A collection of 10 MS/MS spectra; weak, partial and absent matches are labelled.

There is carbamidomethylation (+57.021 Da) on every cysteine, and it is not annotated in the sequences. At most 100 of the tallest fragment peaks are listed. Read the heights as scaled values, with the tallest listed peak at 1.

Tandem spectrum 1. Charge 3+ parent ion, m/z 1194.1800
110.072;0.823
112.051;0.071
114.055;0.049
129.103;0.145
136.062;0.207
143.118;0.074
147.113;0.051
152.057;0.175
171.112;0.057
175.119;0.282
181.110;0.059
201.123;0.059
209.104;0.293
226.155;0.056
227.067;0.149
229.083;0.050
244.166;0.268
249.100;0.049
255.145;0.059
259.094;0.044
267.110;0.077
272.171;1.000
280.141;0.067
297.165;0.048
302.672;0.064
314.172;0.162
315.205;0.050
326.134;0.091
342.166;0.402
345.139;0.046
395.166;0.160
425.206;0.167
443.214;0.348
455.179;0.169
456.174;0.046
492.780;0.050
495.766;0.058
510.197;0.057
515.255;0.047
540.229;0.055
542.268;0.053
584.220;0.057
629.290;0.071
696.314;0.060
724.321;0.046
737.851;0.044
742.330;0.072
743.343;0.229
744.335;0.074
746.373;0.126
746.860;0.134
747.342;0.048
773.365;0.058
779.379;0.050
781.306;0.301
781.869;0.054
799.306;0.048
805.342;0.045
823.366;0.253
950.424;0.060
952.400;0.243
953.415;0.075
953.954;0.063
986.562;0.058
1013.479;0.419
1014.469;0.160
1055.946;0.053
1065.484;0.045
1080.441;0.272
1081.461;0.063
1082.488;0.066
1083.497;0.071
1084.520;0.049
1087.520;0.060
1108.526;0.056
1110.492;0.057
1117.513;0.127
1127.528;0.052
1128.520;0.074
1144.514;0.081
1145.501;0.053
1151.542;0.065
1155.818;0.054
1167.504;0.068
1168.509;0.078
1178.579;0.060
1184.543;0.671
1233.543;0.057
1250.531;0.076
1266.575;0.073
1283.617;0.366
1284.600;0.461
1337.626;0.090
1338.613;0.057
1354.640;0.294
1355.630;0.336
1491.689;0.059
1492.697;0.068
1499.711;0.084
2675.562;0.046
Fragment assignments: 175.119 y1+ +R, 272.171 y2+ +P, 515.255 y4+ +NE, 629.290 y5+ +N, 743.343 y6+ +N, 1013.479 y9+ +GNV, 1127.528 y10+ +N, 1184.543 y11+ +G, 1283.617 y12+ +V, 1354.640 y13+ +A, 1491.689 y14+ +H, 781.869 y15++ +A, 114.055 b1+ +[Acetyl]-A, 229.083 b2+ +D, 342.166 b3+ +I, 443.214 b4+ +T, 823.366 b7+ +DQH, 952.400 b8+ +E, 1080.441 b9+ +Q, 255.145 y2-NH3+, 1110.492 y10-NH3+, 1167.504 y11-NH3+, 1266.575 y12-NH3+, 1337.626 y13-NH3+, 737.851 y14-NH3++, 773.365 y15-NH3++, 1151.542 y22-H3PO4++, 425.206 b4-H2O+, 540.229 b5-H2O+, 805.342 b7-H2O+, 1250.531 b11-H3PO4+, 314.172 a3+, 143.118 int. AV-CO, 171.112 int. AV, 181.110 int. AH-CO, 209.104 int. AH, 249.100 int. HE-H2O, 267.110 int. HE, 280.141 int. AHA, 345.139 int. TDQ, 395.166 int. QHE, 510.197 int. DQHE, 110.072 imm H, 1168.509 y11-NH3+ isotope, 1492.697 y14+ isotope
Rank 1: [Acetyl]-ADITDQHEQTS[Phospho]PTELDDAHAVGNGNVNNNEPR [80%] / [Acetyl]-ADITDQHEQT[Phospho]SPTELDDAHAVGNGNVNNNEPR [10%] / [Acetyl]-ADITDQHEQTSPT[Phospho]ELDDAHAVGNGNVNNNEPR [5%]
Same sequence; the site is what is uncertain.
Taxon: Neurospora crassa
Observed mass: 3579.518 Da

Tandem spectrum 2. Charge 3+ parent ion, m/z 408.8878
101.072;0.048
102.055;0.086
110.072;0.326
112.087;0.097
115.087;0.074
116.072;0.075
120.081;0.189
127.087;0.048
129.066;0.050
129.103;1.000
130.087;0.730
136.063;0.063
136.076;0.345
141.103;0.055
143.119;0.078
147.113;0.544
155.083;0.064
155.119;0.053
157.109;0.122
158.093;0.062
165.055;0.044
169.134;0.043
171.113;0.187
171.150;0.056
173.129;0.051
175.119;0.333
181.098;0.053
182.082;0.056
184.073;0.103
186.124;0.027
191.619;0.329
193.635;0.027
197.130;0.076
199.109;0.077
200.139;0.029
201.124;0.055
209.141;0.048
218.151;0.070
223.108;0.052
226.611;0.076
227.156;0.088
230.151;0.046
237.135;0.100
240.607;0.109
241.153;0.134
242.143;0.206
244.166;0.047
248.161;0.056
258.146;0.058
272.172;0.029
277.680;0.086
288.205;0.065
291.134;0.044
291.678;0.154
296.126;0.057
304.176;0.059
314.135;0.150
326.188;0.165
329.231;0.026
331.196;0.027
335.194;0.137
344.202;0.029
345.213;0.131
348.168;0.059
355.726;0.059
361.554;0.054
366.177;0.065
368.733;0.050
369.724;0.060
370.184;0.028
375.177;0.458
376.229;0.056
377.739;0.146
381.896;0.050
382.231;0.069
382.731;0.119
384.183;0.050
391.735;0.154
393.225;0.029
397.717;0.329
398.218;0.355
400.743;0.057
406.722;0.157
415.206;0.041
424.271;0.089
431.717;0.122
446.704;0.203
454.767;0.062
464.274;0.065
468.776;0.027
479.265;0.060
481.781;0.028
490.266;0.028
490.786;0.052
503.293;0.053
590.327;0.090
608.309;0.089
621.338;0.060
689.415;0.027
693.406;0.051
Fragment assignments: 147.113 y1+ +K, 248.161 y2+ +T, 345.213 y3+ +P, 157.109 b2++ +RR, 291.134 b4++ +TS[Phospho], 384.183 b6++ +VS, 129.103 y1-H2O+, 130.087 y1-NH3+, 230.151 y2-H2O+, 116.072 y2-NH3++, 242.143 b4-H3PO4++, 291.678 b5-H3PO4++, 335.194 b6-H3PO4++, 375.177 b6-H2O++, 391.735 b7-H3PO4++, 431.717 b7-H2O++, 490.786 b9-H3PO4++, 376.229 precursor-H3PO4+++, 112.087 imm R-NH3
Rank 1: RRTS[Phospho]VSLPTK [75%] / RRT[Phospho]SVSLPTK [25%]
Same sequence; the site is what is uncertain.
Taxon: Neurospora crassa
Observed mass: 1223.642 Da

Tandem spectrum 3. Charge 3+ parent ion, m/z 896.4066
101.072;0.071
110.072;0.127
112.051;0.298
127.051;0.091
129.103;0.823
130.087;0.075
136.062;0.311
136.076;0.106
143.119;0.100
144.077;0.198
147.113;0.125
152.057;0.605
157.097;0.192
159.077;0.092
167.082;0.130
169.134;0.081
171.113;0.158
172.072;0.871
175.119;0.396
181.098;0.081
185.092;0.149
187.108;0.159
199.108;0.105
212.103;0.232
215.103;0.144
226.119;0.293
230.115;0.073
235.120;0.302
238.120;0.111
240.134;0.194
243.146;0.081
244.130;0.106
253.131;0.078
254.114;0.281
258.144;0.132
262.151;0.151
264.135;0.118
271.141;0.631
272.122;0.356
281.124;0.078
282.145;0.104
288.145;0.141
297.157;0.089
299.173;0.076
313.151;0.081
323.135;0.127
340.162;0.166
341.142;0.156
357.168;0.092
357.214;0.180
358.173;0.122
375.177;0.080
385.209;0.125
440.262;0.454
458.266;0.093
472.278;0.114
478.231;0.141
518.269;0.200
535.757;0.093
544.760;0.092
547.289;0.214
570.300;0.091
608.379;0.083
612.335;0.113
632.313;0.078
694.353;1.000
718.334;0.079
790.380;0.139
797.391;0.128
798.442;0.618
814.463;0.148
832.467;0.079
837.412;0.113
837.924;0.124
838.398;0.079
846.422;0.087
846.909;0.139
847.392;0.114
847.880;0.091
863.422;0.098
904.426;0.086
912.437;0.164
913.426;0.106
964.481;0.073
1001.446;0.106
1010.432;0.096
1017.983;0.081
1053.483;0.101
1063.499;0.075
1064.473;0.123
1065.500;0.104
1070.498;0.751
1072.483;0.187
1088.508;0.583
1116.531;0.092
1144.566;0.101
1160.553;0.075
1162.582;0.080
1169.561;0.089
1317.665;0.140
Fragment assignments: 175.119 y1+ +R, 262.151 y2+ +S, 518.269 y5+ +GAQ, 632.313 y6+ +N, 790.380 y8+ +GT, 904.426 y9+ +N, 172.072 b2+ +NG, 271.141 b3+ +V, 358.173 b4+ +S, 1070.498 y11-H3PO4+, 535.757 y11-H3PO4++, 1169.561 y12-H3PO4+, 1116.531 y22-H3PO4++, 253.131 b3-H2O+, 254.114 b3-NH3+, 340.162 b4-H2O+, 144.077 a2+, 243.146 a3+, 212.103 int. TGA-H2O, 226.119 int. GVS-H2O, 230.115 int. TGA, 244.130 int. GVS, 357.214 int. EKV, 385.209 int. VSPT, 101.072 imm Q, 136.076 imm Y
Rank 1: NGVSPTTGANYTEKVPS[Phospho]NGTNGAQSR [30%] / NGVSPTTGANYT[Phospho]EKVPSNGTNGAQSR [25%] / NGVSPTT[Phospho]GANYTEKVPSNGTNGAQSR [20%] / NGVSPT[Phospho]TGANYTEKVPSNGTNGAQSR [10%]
Same sequence; the site is what is uncertain.
Taxon: Neurospora crassa
Observed mass: 2686.198 Da

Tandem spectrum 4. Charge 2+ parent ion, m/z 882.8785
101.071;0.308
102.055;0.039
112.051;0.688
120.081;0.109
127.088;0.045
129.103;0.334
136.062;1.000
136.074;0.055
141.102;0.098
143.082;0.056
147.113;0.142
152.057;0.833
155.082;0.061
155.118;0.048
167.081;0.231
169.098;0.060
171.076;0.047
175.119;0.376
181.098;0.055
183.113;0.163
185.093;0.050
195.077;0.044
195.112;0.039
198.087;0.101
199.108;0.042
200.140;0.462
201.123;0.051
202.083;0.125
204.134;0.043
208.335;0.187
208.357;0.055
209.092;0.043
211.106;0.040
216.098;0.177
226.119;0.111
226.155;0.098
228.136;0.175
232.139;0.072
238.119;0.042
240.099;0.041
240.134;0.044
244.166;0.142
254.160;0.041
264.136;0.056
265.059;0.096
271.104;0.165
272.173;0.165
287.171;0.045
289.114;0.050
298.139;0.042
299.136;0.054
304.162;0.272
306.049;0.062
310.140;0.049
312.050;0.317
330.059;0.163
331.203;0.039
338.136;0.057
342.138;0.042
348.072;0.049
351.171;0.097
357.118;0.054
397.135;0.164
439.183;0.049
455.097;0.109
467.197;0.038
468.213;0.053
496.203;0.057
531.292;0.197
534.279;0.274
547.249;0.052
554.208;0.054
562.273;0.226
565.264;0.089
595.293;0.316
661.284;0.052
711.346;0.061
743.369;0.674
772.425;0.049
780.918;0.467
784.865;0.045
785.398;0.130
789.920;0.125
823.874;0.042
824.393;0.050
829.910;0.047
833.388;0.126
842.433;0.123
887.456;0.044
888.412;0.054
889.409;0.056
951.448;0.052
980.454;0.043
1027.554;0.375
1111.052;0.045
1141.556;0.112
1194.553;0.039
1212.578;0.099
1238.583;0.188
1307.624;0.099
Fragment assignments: 175.119 y1+ +R, 304.162 y2+ +E, 547.249 y4+ +QD, 743.369 y6+ +PV, 842.433 y7+ +V, 1141.556 y10+ +PSD, 202.083 b2+ +SN, 289.114 b3+ +S, 562.273 y10-H2O++, 1307.624 y12-H3PO4+, 271.104 b3-H2O+, 342.138 b4-H2O+, 101.071 imm Q, 102.055 imm E
Rank 1: SNSAPS[Phospho]PSDVPVQDER [80%] / SNSAPSPS[Phospho]DVPVQDER [10%]
Same sequence; the site is what is uncertain.
Taxon: Neurospora crassa
Observed mass: 1763.742 Da

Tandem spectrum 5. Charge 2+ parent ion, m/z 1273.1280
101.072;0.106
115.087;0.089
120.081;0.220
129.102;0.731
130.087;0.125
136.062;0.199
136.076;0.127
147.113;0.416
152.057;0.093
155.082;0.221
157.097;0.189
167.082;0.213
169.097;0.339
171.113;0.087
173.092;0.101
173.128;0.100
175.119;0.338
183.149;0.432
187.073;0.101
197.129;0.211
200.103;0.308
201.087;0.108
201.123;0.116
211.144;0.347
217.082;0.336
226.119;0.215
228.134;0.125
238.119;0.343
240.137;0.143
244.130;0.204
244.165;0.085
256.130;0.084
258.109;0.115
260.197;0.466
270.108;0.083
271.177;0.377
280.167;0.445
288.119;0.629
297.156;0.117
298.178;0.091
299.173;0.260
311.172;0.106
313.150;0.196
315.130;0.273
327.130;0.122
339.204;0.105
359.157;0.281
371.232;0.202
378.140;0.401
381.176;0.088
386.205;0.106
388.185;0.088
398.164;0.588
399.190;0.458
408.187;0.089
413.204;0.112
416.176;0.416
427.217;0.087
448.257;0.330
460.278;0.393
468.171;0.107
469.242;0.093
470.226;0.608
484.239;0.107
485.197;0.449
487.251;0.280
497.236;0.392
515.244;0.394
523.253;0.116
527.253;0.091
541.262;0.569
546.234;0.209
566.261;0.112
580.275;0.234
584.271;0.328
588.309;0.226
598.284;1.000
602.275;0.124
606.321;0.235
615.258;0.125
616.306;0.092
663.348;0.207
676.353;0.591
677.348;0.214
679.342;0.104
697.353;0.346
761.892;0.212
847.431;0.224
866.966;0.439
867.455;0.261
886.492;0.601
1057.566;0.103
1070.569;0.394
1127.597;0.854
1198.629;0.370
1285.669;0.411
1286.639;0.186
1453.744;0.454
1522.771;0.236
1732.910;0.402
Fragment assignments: 147.113 y1+ +K, 260.197 y2+ +L, 460.278 y4+ +AE, 676.353 y6+ +SE, 886.492 y8+ +PI, 1070.569 y10+ +PS, 1127.597 y11+ +G, 1198.629 y12+ +A, 1285.669 y13+ +S, 1453.744 y15+ +PA, 217.082 b2+ +TD, 288.119 b3+ +A, 359.157 b4+ +A, 416.176 b5+ +G, 515.244 b6+ +V, 602.275 b7+ +S, 129.102 y1-H2O+, 130.087 y1-NH3+, 371.232 y3-H2O+, 1522.771 y16-H3PO4+, 761.892 y16-H3PO4++, 1732.910 y18-H3PO4+, 866.966 y18-H3PO4++, 270.108 b3-H2O+, 398.164 b5-H2O+, 497.236 b6-H2O+, 584.271 b7-H2O+, 697.353 b8-H2O+, 388.185 a5+, 487.251 a6+, 200.103 int. AAG, 226.119 int. AGP, 228.134 int. AGV, 238.119 int. PAS-H2O, 244.130 int. GVS, 256.130 int. PAS, 258.109 int. DAA, 280.167 int. SLP-H2O, 298.178 int. SLP, 299.173 int. AAGV, 313.150 int. SAGP, 315.130 int. DAAG, 378.140 int. PIS[Phospho], 427.217 int. PISE, 546.234 int. PIS[Phospho]PA
Rank 1: TDAAGVSLPIS[Phospho]PASAGPSPISEAELK [99%]
Formula: C107H178N27O42P
Theoretical neutral mass: 2544.2360 Da
Taxon: Neurospora crassa
Observed mass: 2544.241 Da

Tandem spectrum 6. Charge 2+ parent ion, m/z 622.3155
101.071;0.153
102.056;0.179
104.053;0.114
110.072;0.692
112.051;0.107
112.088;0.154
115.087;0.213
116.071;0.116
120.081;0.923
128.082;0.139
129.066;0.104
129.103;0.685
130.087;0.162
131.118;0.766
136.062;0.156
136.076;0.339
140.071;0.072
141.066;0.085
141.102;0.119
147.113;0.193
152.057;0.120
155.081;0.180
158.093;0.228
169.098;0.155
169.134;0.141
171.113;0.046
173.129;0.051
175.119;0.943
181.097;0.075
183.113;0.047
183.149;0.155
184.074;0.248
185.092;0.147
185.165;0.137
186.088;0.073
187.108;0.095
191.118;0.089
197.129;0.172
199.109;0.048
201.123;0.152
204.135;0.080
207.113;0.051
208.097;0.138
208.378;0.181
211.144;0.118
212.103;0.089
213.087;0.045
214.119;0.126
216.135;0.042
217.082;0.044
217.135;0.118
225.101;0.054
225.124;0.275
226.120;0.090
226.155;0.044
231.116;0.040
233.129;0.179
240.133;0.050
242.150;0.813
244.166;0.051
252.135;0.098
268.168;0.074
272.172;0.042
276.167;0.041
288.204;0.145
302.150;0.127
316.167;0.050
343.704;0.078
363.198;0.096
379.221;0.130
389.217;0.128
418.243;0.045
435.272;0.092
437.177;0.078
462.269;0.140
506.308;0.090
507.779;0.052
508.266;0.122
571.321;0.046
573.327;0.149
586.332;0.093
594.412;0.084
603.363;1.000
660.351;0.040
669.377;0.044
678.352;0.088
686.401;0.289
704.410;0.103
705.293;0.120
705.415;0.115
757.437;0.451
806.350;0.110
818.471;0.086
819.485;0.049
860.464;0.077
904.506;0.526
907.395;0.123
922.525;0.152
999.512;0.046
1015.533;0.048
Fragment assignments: 175.119 y1+ +R, 288.204 y2+ +L, 435.272 y3+ +F, 506.308 y4+ +A, 603.363 y5+ +P, 242.150 b2+ +LQ, 389.217 b3+ +F, 158.093 y1-NH3+, 418.243 y3-NH3+, 586.332 y5-NH3+, 686.401 y6-H3PO4+, 343.704 y6-H3PO4++, 757.437 y7-H3PO4+, 379.221 y7-H3PO4++, 904.506 y8-H3PO4+, 225.124 b2-NH3+, 573.327 precursor-H3PO4++, 316.167 int. PAF, 101.071 imm Q, 112.088 imm R-NH3, 120.081 imm F
Rank 1: LQFAT[Phospho]PAFLR [99%]
Formula: C56H87N14O16P
Theoretical neutral mass: 1242.6162 Da
Taxon: Neurospora crassa
Observed mass: 1242.616 Da

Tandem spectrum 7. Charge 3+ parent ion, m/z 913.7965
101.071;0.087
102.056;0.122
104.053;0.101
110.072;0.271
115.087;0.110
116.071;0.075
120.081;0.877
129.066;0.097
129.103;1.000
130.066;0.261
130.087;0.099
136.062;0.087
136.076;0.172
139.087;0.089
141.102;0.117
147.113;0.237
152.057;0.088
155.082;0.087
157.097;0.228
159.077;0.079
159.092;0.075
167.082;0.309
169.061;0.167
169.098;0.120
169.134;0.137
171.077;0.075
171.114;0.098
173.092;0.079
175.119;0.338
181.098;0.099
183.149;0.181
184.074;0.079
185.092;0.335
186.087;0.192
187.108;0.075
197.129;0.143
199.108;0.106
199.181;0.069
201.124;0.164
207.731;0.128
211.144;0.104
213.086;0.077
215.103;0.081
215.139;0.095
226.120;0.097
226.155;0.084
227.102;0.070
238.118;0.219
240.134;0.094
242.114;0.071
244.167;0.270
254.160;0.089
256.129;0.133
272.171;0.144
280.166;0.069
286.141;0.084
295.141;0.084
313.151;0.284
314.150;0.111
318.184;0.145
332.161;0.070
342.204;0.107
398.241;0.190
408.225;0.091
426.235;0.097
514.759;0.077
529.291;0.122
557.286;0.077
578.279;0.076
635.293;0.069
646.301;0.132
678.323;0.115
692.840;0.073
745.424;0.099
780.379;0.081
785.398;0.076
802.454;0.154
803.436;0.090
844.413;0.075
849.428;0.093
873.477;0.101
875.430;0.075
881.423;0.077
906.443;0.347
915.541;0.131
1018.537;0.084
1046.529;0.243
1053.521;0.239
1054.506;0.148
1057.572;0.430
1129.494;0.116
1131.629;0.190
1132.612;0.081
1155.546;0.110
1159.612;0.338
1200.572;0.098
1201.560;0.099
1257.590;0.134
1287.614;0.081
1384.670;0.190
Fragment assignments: 147.113 y1+ +K, 1155.546 y11+, 578.279 y11++, 678.323 b6+, 1046.529 b10+, 1159.612 b11+ +L, 129.103 y1-H2O+, 130.087 y1-NH3+, 745.424 y7-H3PO4+, 802.454 y8-H3PO4+, 873.477 y9-H3PO4+, 1057.572 y11-H3PO4+, 529.291 y11-H3PO4++, 171.077 b2-H2O+, 242.114 b3-H2O+, 514.759 b10-H2O++, 1018.537 a10+, 226.120 int. AGP, 238.118 int. PSA-H2O, 256.129 int. PSA, 313.151 int. PSAG, 426.235 int. PSAGL, 120.081 imm F
Rank 1: TSAFRDPLSALPSAGLPSAGPFS[Phospho]ATLK [75%] / TSAFRDPLSALPSAGLPSAGPFSAT[Phospho]LK [15%]
Same sequence; the site is what is uncertain.
Taxon: Neurospora crassa
Observed mass: 2738.368 Da

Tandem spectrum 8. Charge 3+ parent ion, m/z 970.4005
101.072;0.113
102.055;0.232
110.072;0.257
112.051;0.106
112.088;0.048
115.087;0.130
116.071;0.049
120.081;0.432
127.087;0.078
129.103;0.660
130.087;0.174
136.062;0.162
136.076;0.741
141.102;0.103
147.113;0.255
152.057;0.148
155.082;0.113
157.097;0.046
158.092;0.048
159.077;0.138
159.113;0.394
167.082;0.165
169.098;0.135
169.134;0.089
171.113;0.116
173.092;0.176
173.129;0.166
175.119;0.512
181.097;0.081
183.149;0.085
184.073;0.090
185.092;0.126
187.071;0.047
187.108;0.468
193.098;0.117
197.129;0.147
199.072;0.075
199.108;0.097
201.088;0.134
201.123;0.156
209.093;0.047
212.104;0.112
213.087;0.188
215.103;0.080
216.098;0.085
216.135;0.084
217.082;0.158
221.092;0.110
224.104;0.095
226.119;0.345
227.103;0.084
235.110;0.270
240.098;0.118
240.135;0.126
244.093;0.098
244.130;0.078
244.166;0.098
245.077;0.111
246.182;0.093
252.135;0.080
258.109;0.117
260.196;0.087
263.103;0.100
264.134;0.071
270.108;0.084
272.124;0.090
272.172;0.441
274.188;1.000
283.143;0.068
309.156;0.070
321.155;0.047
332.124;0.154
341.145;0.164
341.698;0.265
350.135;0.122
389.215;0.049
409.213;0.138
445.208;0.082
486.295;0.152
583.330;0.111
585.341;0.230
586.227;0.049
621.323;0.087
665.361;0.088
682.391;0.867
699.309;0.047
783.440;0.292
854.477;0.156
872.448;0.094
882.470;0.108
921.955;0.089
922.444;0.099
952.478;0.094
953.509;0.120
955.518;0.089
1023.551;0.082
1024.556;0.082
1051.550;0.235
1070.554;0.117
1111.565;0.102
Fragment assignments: 175.119 y1+ +R, 274.188 y2+ +V, 389.215 y3+ +D, 585.341 y5+ +PV, 682.391 y6+ +P, 341.698 y6++, 783.440 y7+ +T, 854.477 y8+ +A, 955.518 y9+ +T, 1070.554 y10+ +D, 263.103 b2+ +DF, 350.135 b3+ +S, 158.092 y1-NH3+, 665.361 y6-NH3+, 332.124 b3-H2O+, 445.208 b4-H2O+, 235.110 a2+, 102.055 imm E, 112.088 imm R-NH3, 120.081 imm F, 136.076 imm Y
Rank 1: DFSLKDTDDEDEEGY[Phospho]DTATPPVDVR [45%] / DFSLKDT[Phospho]DDEDEEGYDTATPPVDVR [40%] / DFS[Phospho]LKDTDDEDEEGYDTATPPVDVR [5%]
Same sequence; the site is what is uncertain.
Taxon: Neurospora crassa
Observed mass: 2908.180 Da

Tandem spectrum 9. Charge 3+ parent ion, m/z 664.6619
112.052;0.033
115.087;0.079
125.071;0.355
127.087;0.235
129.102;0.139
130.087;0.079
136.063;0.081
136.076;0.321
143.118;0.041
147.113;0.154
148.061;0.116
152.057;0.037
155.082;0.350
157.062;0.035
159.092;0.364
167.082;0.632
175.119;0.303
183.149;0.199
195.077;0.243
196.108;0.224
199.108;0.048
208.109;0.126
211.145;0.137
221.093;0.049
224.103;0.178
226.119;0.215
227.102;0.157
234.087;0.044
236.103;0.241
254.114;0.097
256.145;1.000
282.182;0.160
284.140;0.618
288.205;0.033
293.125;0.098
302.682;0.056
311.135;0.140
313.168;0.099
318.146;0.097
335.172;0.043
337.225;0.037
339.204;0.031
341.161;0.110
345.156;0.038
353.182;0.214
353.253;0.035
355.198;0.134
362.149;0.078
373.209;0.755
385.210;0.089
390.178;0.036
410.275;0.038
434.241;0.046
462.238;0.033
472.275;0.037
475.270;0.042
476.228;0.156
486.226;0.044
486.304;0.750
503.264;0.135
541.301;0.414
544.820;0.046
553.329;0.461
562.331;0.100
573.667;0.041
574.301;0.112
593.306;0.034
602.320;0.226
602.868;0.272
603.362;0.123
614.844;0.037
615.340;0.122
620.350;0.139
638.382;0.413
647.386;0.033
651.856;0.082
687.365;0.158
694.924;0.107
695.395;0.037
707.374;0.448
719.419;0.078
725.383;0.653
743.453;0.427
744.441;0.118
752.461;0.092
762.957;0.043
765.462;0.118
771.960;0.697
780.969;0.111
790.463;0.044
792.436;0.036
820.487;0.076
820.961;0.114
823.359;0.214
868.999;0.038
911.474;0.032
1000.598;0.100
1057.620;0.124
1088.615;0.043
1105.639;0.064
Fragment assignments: 175.119 y1+ +R, 288.205 y2+ +L, 486.304 y4+ +PT, 602.320 y10++, 651.856 y11++ +V, 687.365 y12++ +A, 792.436 y14++ +PL, 820.961 y15++ +G, 765.462 y7-H3PO4+, 1105.639 y10-H3PO4+, 553.329 y10-H3PO4++, 593.306 y10-H2O++, 602.868 y11-H3PO4++, 638.382 y12-H3PO4++, 694.924 y13-H3PO4++, 743.453 y14-H3PO4++, 771.960 y15-H3PO4++, 820.487 y16-H3PO4++, 157.062 b2-H3PO4+, 254.114 b3-H3PO4+, 311.135 b4-H3PO4+, 282.182 int. PLA, 339.204 int. GPLA, 355.198 int. AVPS
Rank 1: SS[Phospho]PGPLAVPSRPVT[Phospho]PTLR [55%] / S[Phospho]SPGPLAVPSRPVT[Phospho]PTLR [30%] / SS[Phospho]PGPLAVPS[Phospho]RPVTPTLR [10%]
Same sequence; the site is what is uncertain.
Taxon: Neurospora crassa
Observed mass: 1990.964 Da

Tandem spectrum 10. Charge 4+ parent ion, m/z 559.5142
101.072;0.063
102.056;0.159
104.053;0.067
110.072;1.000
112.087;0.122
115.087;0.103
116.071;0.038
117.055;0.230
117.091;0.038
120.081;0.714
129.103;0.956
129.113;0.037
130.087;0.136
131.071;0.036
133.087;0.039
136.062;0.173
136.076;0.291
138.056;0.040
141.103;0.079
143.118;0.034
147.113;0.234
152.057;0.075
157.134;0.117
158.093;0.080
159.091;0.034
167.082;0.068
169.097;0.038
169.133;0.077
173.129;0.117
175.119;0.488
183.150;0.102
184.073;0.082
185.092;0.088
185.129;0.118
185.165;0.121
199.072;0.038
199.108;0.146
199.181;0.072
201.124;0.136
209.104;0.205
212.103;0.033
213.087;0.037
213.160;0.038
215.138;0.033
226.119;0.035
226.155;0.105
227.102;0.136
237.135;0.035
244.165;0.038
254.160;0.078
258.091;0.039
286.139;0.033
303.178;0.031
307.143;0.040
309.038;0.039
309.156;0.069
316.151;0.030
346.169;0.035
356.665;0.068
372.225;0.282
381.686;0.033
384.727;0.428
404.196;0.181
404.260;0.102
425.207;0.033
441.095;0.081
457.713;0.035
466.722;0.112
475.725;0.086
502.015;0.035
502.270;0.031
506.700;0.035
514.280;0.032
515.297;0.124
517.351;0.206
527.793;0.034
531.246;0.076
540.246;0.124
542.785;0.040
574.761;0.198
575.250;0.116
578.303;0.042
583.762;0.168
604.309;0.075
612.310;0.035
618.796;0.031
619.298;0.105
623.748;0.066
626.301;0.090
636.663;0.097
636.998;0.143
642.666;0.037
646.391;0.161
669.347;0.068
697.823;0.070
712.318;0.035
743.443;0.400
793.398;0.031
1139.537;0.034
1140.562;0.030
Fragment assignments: 175.119 y1+ +R, 404.260 y3+ +TK, 517.351 y4+ +L, 646.391 y5+ +E, 743.443 y6+ +P, 372.225 y6++, 209.104 b2+ +HA, 158.093 y1-NH3+, 258.091 b4-NH3++, 346.169 b6-H3PO4++, 381.686 b7-H3PO4++, 425.207 b8-H3PO4++, 475.725 b9-H3PO4++, 540.246 b10-H3PO4++, 583.762 b11-H3PO4++, 623.748 b11-H2O++, 697.823 b13-H3PO4++, 316.151 int. SID, 101.072 imm Q, 102.056 imm E, 110.072 imm H, 112.087 imm R-NH3, 129.113 imm R
Rank 1: HAS[Phospho]RQEASTESIDPELTKR [95%]
Formula: C88H148N29O37P
Theoretical neutral mass: 2234.0329 Da
Taxon: Neurospora crassa
Observed mass: 2234.028 Da

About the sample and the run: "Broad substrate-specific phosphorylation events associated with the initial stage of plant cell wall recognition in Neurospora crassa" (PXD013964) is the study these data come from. The specimen is from Neurospora crassa. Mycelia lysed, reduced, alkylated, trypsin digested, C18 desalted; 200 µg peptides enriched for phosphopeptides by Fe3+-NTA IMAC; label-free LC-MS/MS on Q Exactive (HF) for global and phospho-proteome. Protease: trypsin.